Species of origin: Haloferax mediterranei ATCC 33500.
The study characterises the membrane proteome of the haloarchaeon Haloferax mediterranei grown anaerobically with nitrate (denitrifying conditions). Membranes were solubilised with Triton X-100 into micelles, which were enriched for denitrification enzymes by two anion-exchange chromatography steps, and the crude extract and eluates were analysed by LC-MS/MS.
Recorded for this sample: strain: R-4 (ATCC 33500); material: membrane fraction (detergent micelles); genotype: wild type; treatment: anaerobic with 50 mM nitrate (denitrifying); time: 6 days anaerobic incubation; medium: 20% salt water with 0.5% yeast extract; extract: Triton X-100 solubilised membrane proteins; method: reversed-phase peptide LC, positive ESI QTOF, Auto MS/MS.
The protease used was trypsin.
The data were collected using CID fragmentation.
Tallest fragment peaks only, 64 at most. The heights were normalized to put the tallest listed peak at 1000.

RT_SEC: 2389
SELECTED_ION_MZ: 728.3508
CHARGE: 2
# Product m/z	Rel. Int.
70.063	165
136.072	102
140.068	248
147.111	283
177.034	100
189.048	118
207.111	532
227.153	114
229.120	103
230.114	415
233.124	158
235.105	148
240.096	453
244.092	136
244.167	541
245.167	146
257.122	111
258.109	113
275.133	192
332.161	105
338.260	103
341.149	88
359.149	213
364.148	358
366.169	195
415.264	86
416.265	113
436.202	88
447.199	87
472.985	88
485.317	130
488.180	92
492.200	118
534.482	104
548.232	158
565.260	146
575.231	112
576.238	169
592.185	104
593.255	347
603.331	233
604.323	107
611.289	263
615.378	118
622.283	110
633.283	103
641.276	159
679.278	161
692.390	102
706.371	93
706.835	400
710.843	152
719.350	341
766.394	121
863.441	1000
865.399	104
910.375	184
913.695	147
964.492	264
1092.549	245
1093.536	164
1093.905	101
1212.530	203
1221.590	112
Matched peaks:
imm(P) 70.06
y1+ 147.11
a2+ 207.11
int. QT 230.11
b2+ 235.11
int. EQ-H2O 240.10
y2+ 244.17
int. EQ 258.11
b3+ 364.15
y3+ 415.26
b4+ 492.20
a5+ 565.26
b5-NH3+ 576.24
b5+ 593.26
y5+ 603.33
y10++ 611.29
p-H2O++ 719.35
y6+ 766.39
y7+ 863.44
y8+ 964.49
y9+ 1092.55
b10+ 1212.53
y10+ 1221.59
Peptide call: AYEQTPYGMK[+43.0058]PK
Confidence: very likely
PTMs: carbamylation on K10 | Molecular formula: C65H98N16O20S | Precursor error: +0.4 ppm | Bonds covered: 9 of 11 | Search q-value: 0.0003 | Organism: Haloferax mediterranei | Residues the ladder does not order: A1-Y2, G8-M9